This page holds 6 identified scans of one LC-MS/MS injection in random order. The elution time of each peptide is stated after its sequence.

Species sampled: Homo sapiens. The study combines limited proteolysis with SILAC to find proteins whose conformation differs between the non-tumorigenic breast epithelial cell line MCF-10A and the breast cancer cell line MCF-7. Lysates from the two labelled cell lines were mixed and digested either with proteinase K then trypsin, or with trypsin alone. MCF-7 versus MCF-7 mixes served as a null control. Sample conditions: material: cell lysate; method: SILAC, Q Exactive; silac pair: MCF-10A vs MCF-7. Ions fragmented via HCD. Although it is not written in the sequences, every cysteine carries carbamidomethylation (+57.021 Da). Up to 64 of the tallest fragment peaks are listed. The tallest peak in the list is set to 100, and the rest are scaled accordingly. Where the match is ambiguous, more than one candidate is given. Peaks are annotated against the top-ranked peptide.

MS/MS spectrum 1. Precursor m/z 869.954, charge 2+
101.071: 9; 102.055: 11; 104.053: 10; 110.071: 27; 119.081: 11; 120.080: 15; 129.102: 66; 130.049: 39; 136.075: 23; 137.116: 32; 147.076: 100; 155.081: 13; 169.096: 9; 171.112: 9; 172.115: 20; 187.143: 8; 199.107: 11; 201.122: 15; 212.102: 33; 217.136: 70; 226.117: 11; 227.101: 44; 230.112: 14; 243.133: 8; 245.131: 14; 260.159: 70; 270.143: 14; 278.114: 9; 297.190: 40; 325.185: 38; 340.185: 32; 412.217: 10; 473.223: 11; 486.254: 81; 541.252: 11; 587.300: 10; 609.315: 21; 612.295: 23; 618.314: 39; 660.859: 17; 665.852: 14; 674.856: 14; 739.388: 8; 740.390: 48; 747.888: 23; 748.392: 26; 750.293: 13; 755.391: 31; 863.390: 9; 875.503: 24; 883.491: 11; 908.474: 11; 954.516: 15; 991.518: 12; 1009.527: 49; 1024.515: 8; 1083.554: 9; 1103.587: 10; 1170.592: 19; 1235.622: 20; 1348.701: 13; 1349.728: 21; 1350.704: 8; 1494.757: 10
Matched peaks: {"101.071": "Imm-Q", "102.055": "Imm-E", "104.053": "Imm-M", "130.049": "y1-NH3", "147.076": "y1", "155.081": "int. PG", "169.096": "int. PA", "171.112": "int. GL", "199.107": "int. TP", "201.122": "int. LS", "212.102": "int. PGG", "217.136": "a2", "227.101": "int. PE", "243.133": "y2-NH3", "245.131": "b2", "260.159": "y2", "270.143": "int. PAT", "297.190": "int. AKP", "325.185": "int. IPGG", "340.185": "int. PEI", "412.217": "int. PGGLS", "486.254": "y4", "587.300": "y5", "747.888": "y15(2+)", "748.392": "y15(2+) 13C", "755.391": "y7", "883.491": "y8", "954.516": "y9", "1083.554": "y10", "1170.592": "y11", "1350.704": "b14", "1494.757": "y15"}
Top candidate: MIPGGLSEAKPATPEIQ (confidence 99%)
RT (min): 45.4

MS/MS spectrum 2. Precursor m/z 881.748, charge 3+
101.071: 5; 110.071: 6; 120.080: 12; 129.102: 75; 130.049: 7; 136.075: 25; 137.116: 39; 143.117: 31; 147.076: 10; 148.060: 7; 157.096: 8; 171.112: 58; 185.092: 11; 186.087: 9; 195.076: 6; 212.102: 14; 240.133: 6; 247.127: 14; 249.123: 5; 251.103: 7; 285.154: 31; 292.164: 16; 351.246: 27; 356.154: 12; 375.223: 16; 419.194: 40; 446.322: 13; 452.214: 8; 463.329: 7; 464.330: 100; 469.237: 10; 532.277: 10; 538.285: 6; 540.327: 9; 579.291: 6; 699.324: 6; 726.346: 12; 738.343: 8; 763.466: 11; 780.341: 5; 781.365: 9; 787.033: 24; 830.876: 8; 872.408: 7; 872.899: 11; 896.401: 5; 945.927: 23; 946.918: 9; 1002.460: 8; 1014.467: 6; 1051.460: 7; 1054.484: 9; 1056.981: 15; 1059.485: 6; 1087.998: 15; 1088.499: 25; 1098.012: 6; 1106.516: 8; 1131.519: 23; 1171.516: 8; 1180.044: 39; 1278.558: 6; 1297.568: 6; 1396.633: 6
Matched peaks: {"101.071": "Imm-Q", "130.049": "y1-H2O", "136.075": "Imm-Y", "143.117": "a2", "148.060": "y1", "171.112": "b2", "247.127": "y2", "285.154": "b3", "356.154": "int. NPSG", "375.223": "y3", "452.214": "b5-NH3", "469.237": "b5", "538.285": "y4", "726.346": "y6", "787.033": "y21(3+)", "830.876": "y14(2+)", "945.927": "y16(2+)", "1002.460": "y17(2+)", "1054.484": "y9", "1059.485": "y18(2+)", "1087.998": "y19(2+)", "1088.499": "y19(2+) 13C", "1131.519": "y20(2+)", "1171.516": "y21-NH3(2+)", "1180.044": "y21(2+)", "1297.568": "y11", "1396.633": "y12"}
Top candidate: VANPSGNLTETYVQDRGDGMYKVE (confidence 99%)
RT (min): 44.1

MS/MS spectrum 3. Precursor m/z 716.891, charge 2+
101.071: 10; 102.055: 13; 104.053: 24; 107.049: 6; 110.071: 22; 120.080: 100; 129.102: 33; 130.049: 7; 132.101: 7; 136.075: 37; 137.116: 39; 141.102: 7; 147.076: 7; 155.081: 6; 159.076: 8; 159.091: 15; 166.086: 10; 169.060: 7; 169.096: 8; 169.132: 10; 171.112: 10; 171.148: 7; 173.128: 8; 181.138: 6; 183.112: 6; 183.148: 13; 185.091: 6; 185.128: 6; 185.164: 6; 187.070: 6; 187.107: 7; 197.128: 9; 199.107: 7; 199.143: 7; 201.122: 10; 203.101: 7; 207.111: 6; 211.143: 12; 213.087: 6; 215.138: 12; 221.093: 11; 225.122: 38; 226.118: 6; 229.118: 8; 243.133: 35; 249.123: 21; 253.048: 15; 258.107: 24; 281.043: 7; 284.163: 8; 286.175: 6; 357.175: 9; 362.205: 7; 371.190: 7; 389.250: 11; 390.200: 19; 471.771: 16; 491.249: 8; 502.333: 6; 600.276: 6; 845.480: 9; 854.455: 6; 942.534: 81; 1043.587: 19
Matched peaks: {"101.071": "Imm-Q", "102.055": "a1", "120.080": "Imm-F", "130.049": "b1", "171.112": "int. TP-CO", "199.107": "int. TP", "215.138": "a2", "225.122": "b2-H2O", "243.133": "b2", "249.123": "int. FT", "362.205": "a3", "389.250": "y3", "390.200": "b3", "471.771": "y8(2+)", "491.249": "b4", "502.333": "y4", "845.480": "y7", "942.534": "y8", "1043.587": "y9"}
Top candidate: [+42.0106]-SIFTPTNQIRLT (confidence 99%)
RT (min): 64.7

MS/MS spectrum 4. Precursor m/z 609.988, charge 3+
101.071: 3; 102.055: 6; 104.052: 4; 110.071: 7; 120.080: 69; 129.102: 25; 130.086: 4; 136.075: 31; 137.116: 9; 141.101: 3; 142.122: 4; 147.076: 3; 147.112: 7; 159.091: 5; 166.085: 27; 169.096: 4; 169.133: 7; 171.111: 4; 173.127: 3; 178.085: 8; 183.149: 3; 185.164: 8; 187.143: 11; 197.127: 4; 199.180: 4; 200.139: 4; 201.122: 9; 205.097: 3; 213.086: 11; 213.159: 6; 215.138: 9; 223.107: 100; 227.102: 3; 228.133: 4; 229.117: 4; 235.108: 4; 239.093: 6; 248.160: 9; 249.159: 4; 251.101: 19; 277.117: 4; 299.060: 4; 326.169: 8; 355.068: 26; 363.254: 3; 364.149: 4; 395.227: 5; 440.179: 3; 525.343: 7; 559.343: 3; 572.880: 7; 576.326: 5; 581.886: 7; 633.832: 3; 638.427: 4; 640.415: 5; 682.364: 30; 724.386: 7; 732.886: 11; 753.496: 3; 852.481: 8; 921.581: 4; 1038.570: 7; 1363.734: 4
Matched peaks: {"102.055": "Imm-E", "120.080": "Imm-F", "129.102": "y1-H2O", "130.086": "y1-NH3", "136.075": "Imm-Y", "147.112": "y1", "159.091": "Imm-W", "173.127": "int. TV-CO", "187.143": "int. LT-CO", "197.127": "int. LT-H2O", "201.122": "int. TV", "213.086": "int. PD", "215.138": "int. LT", "223.107": "a2", "229.117": "int. DL", "248.160": "y2", "251.101": "b2", "326.169": "int. PDL", "395.227": "y3", "576.326": "y9(2+)", "633.832": "y10(2+)", "682.364": "y11(2+)", "724.386": "y6", "732.886": "y12(2+)", "852.481": "y7", "1038.570": "y8", "1363.734": "y11"}
Top candidate: SYLTPDLWKETVFTK (confidence 99%)
RT (min): 60.2

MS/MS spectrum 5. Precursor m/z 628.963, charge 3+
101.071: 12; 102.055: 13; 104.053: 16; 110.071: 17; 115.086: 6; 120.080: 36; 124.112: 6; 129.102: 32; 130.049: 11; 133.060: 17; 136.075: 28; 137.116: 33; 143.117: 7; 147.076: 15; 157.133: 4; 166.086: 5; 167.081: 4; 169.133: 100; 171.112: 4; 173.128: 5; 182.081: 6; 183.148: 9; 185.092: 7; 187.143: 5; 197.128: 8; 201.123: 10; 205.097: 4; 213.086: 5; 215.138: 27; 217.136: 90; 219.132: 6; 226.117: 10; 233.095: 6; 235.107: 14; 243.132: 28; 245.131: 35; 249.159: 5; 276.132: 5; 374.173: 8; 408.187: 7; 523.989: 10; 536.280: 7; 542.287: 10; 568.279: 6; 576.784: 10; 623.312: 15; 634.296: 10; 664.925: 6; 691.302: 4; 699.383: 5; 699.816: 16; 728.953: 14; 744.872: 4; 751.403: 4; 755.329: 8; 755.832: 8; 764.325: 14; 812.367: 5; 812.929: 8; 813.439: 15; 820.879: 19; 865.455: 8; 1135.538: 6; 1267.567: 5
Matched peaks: {"102.055": "Imm-E", "104.053": "Imm-M", "120.080": "Imm-F", "133.060": "y1", "217.136": "a2", "245.131": "b2", "276.132": "int. FGA", "374.173": "int. MIE", "408.187": "y4", "536.280": "y5", "576.784": "y11(2+)", "623.312": "y6", "634.296": "y12(2+)", "691.302": "y13-NH3(2+)", "699.816": "y13(2+)", "751.403": "y7", "755.329": "y14-H2O(2+)", "755.832": "y14-H2O(2+) 13C", "812.367": "y15-NH3(2+)", "820.879": "y15(2+)", "865.455": "y8", "1135.538": "y11-NH3"}
Top candidate: LMIEMDGTENKSKFGAN (confidence 99%)
RT (min): 41.4

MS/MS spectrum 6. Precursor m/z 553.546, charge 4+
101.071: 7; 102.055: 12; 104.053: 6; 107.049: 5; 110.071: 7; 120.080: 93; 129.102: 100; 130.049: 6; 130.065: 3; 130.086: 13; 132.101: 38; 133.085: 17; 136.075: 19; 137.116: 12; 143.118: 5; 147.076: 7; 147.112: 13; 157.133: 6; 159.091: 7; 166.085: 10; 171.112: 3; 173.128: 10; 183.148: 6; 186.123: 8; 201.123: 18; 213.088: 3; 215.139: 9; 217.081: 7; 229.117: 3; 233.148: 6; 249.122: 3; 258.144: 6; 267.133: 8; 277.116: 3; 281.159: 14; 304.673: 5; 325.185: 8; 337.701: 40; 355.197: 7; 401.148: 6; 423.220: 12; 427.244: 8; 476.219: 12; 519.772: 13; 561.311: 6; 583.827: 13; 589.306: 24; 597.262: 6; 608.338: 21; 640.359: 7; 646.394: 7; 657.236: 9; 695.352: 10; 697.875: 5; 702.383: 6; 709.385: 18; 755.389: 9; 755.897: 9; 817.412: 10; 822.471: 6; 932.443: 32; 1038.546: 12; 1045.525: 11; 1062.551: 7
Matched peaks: {"102.055": "Imm-E", "120.080": "Imm-F", "129.102": "y1-H2O", "130.086": "y1-NH3", "147.112": "y1", "186.123": "int. GK", "201.123": "int. DL-CO", "215.139": "int. LT", "217.081": "int. SE", "229.117": "int. DL", "249.122": "int. FE-CO", "258.144": "y2-H2O", "277.116": "int. FE", "304.673": "y5(2+)", "355.197": "y6(2+)", "423.220": "y3", "427.244": "y11(3+)", "476.219": "b4", "519.772": "y9(2+)", "561.311": "a5", "583.827": "y10(2+)", "589.306": "b5", "608.338": "y5", "640.359": "y11(2+)", "695.352": "b12(2+)", "697.875": "y12(2+)", "702.383": "b6", "709.385": "y6", "755.389": "y13(2+)", "755.897": "y13(2+) 13C", "817.412": "b7", "822.471": "y7", "932.443": "b8", "1038.546": "y9", "1045.525": "b9"}
Top candidate: FGRDLLDDLKSELTGKFEK (confidence 99%)
RT (min): 65.4